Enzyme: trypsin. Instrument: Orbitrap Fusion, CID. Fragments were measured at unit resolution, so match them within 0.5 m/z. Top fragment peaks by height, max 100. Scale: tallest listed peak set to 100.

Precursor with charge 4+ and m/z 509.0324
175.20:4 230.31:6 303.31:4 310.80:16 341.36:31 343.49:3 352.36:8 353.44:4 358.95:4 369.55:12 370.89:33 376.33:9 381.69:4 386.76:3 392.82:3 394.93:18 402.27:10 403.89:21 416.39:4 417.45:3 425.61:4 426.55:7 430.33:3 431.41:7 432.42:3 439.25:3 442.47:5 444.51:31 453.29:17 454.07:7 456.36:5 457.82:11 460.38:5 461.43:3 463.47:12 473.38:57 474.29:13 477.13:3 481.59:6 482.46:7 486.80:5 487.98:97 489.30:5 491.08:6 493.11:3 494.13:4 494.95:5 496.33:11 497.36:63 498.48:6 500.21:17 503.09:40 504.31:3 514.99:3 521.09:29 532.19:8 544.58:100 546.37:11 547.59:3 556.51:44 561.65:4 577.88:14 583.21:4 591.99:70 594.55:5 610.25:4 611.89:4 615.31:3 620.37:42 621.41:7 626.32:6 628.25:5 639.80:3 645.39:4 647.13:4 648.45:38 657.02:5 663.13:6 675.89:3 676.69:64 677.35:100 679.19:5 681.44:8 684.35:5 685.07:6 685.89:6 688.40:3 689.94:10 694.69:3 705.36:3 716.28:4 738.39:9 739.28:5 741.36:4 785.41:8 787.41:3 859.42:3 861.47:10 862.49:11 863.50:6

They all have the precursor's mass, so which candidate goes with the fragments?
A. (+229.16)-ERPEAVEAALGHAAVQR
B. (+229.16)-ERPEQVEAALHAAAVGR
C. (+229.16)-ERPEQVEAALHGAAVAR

Choose A, (+229.16)-ERPEAVEAALGHAAVQR. Matched b and y ions per candidate: 28 for A, 19 for B and 18 for C.

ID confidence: 0.99
Fragment assignments:
  175.20 y1
  303.31 y2
  341.36 y6++
  402.27 y3
  473.38 y4
  474.29 y4 13C
  521.09 b7++ or b13+++
  544.58 y5 or b14+++
  556.51 b8++
  577.88 b15+++
  591.99 b9++
  620.37 b16+++
  648.45 b10++
  677.35 b11++
  681.44 y6
  738.39 y7
  739.28 y7 13C
  741.36 b4